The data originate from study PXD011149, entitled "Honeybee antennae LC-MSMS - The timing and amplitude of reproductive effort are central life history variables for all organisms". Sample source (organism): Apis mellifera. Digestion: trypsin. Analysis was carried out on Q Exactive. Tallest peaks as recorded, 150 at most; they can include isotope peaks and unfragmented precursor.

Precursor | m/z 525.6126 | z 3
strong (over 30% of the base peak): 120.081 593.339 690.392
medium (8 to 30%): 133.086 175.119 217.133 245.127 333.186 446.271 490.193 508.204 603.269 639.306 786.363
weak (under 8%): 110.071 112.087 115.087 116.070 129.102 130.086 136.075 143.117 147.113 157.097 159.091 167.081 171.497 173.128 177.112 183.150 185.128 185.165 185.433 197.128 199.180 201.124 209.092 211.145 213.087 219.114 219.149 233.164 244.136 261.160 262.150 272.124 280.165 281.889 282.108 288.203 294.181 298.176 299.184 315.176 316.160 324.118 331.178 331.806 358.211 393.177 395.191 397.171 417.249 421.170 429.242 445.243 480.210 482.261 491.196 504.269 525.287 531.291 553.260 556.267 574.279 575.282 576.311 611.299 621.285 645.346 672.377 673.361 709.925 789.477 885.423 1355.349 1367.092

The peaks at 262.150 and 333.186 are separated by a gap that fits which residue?
The gap comes to 71.036. The residue that fits is alanine (A), residue mass 71.037.

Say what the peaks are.
imm. R-NH3 112.09, imm. F 120.08, int(SL-CO) 173.13, y1 175.12, int(LA) 185.13, int(VP) 197.13, int(SL) 201.12, b2-H2O 209.09, int(PD) 213.09, int(LF-CO) 233.16, y2-H2O 244.14, y2-NH3 245.13, int(LF) 261.16, y2 262.15, int(PSL-H2O) 280.17, int(PSL) 298.18, y3-H2O 315.18, y3-NH3 316.16, b3-H2O 324.12, y3 333.19, int(PFL) 358.21, int(PDPS) 397.17, b4-H2O 421.17, y4-NH3 429.24, int(PSLF) 445.24, y4 446.27, b5-H2O 508.20, y5-NH3 576.31, y5 593.34, a6 611.30, b6-H2O 621.29, b6 639.31, y6-H2O 672.38, y6-NH3 673.36, y6 690.39, b7 786.36, b8 885.42

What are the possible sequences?
EPDPSLFVPFLASR
Posterior probability: 0.99
Other candidates: n/a

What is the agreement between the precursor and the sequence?
The calculated m/z equals 525.6120; accordingly, the error equals +1.2 ppm.

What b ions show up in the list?
b6, b7 and b8.

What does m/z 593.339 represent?
m/z 593.339 is labelled y5, which refers to the last 5 residues (FLASR), charge 1+.

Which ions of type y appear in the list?
y1, y2, y3, y4, y5 and y6.